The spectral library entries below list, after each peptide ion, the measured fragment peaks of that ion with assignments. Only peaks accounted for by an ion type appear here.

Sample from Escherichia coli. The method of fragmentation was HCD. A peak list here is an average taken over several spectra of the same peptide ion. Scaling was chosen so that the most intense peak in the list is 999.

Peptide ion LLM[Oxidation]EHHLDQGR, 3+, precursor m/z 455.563
101.071 46 immonium Q
102.055 62 immonium E
110.072 987 immonium H
112.087 49 immonium R-NH3
158.092 62 y1-NH3
175.119 229 y1
199.180 999 a2
223.155 73 internal HL-CO
227.175 185 b2
232.140 90 y2
239.114 56 internal EH-CO
247.130 40 internal HH-CO
249.100 52 internal EH-H2O
251.150 73 internal HL
261.126 36 internal LM[Oxidation]
267.108 123 internal EH
275.125 99 internal HH
277.085 29 internal M[Oxidation]E
342.188 36 y3-H2O
343.172 49 y3-NH3
360.199 864 y3
363.188 300 y6 2+
366.177 32 internal HLD
374.211 20 b3
386.156 45 internal EHH-H2O
390.169 24 internal LM[Oxidation]E
396.133 46 internal M[Oxidation]EH-H2O
404.168 29 internal EHH
414.144 102 internal M[Oxidation]EH
431.717 470 y7 2+
458.199 28 y4-NH3
475.226 449 y4
487.235 118 y8-H2O 2+
496.239 118 y8 2+
503.237 39 internal HHLD
527.228 49 internal LM[Oxidation]EH
537.757 493 y9-CH4SO 2+
551.203 56 internal M[Oxidation]EHH
560.752 46 y9-H2O 2+
569.756 452 y9 2+
588.310 662 y5
594.299 423 y10-CH4SO 2+
617.293 39 y10-H2O 2+
626.298 285 y10 2+
708.345 31 y6-NH3
725.369 847 y6
749.376 15 a6
777.370 25 b6
862.427 161 y7
991.470 81 y8
Confidence: 99%

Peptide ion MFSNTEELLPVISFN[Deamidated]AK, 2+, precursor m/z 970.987
147.113 91 y1
169.133 66 internal PV-CO
183.149 42 internal LP-CO
185.165 29 internal VI-CO
197.128 111 internal PV
199.180 21 internal LL-CO
200.139 31 y2-H2O
201.123 76 y2-NH3
202.082 51 internal SN
211.144 34 internal LP
213.087 35 internal TE-H2O
213.160 23 internal VI
215.139 49 internal EL-CO
216.098 59 internal NT
218.150 254 y2
227.175 22 internal LL
231.097 24 internal TE
243.134 26 internal EL
251.121 351 a2
279.116 176 b2
285.119 51 internal SNT-H2O
303.130 67 internal SNT
333.177 190 y3
348.137 32 b3-H2O
349.150 24 internal FSN
360.141 30 internal TEE
366.148 74 b3
397.246 48 internal PVIS
462.180 33 b4-H2O
463.221 33 y4-NH3
473.225 32 internal TEEL
480.188 24 b4
480.247 111 y4
549.266 23 y5-H2O
563.226 45 b5-H2O
567.277 335 y5
581.239 51 b5
659.340 273 internal PVISFN[Deamidated]
680.362 180 y6
692.268 37 b6-H2O
779.426 35 y7
822.298 50 b7-NH3
858.476 55 y8-H2O
876.483 999 y8
935.383 75 b8-NH3
989.568 303 y9
1047.486 40 b9-H2O
1048.475 50 b9-NH3
1102.653 180 y10
1213.678 35 y11-H2O
1231.694 168 y11
1360.739 139 y12
1662.863 55 y15
Confidence: 99%

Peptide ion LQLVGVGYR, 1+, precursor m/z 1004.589
86.097 187 immonium L/I
112.087 146 immonium R-NH3
129.114 53 immonium R
136.076 35 immonium Y
157.109 42 y1-H2O
175.119 999 y1
213.159 46 internal LV
221.092 55 internal GY
242.150 796 b2
270.182 71 internal LVG
341.219 77 internal QLV
355.233 554 b3
369.251 56 internal LVGV
395.205 78 y3
477.248 71 y4-NH3
511.325 67 b5
534.268 255 y5-NH3
551.297 144 y5
582.394 43 a6
610.394 54 b6
633.335 54 y6-NH3
746.415 44 y7-NH3
986.574 79 precursor-H2O
987.553 76 precursor-NH3
Confidence: 99%

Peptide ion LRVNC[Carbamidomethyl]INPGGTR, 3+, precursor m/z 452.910
112.087 53 immonium R-NH3
133.043 161 immonium C(cam)
158.092 71 y1-NH3
175.119 342 y1
244.135 342 y5 2+
253.165 108 b2-NH3
269.125 46 internal NPG
270.192 84 b2
322.171 146 b5 2+
333.187 60 y3
390.209 280 y4
483.303 226 b4
487.262 999 y5
601.305 303 y6
615.339 192 a5
643.334 491 b5
728.422 96 a6
756.417 79 b6
870.456 105 b7
Confidence: 99%

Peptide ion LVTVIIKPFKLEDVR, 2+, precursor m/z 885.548
175.119 120 y1
185.165 122 a2
213.160 169 b2
227.175 37 internal II
274.187 999 y2
296.197 208 b3-H2O
314.207 316 b3
326.243 38 internal VII
385.281 61 a4
389.214 42 y3
395.265 311 b4-H2O
413.276 260 b4
427.291 134 internal TVII
498.364 57 a5
508.349 144 b5-H2O
518.252 109 y4
526.359 200 b5
621.433 51 b6-H2O
779.477 78 y13 2+
1003.555 737 y8
1131.651 290 y9
1244.733 313 y10
1357.819 154 y11
1496.906 190 b13
1557.938 38 y13
Confidence: 99%